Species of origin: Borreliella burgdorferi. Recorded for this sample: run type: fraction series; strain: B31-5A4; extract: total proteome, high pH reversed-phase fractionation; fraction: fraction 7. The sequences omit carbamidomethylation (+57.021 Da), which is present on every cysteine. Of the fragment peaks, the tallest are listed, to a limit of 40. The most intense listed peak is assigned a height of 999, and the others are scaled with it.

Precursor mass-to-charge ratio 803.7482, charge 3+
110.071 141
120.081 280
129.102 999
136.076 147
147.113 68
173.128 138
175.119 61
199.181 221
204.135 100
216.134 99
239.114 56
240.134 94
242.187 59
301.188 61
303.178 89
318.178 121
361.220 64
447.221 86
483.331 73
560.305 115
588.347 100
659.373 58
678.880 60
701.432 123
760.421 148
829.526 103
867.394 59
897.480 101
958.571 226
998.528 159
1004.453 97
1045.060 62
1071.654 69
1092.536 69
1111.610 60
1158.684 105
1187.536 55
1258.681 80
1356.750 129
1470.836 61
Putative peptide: unknown